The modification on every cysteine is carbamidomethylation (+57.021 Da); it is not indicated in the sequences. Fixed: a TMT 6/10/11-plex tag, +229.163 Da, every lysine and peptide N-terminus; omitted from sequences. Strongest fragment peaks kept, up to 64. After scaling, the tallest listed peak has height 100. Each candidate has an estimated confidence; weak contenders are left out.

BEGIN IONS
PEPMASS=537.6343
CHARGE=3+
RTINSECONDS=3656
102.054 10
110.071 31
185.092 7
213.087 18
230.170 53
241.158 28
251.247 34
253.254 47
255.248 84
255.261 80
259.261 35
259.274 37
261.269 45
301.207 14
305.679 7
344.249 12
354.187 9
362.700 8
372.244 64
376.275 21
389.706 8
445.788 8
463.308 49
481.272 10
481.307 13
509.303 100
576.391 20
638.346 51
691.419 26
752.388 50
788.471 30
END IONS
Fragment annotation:
y1	376.275
y2	463.308
y3	576.391
y4	691.419
y5	788.471
b1	301.207
b2	372.244
b3	509.303
b4	638.346
b5	752.388
a2	344.249
a3	481.307
int PD-CO	185.092
int PD	213.087
immonium E	102.054
immonium H	110.071
cleaved tag	230.170
Ranked matches:
  AAHENAPDISK	0.99
Chemical formula: C64[13C]8H117N17[15N]2O22
Theoretical neutral mass: 1609.8830 Da
Mass error: -1.2 ppm
Intensity explained: 56%
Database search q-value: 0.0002
Organism: Mytilus galloprovincialis
Measured neutral mass: 1609.881 Da

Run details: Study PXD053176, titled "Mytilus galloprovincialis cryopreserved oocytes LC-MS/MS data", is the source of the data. Organism of origin: Mytilus galloprovincialis. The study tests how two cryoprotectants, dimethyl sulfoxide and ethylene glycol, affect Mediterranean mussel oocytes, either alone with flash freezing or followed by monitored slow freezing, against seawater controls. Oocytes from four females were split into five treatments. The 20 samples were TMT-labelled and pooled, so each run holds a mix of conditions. Sample details: material: oocytes; multiplexed conditions: seawater control, DMSO 1.5 M, ethylene glycol 1.5 M, each cryoprotectant with flash freezing or monitored slow freezing; fraction: 3. Digestion of the proteins employed trypsin. The instrument was LTQ Orbitrap Elite.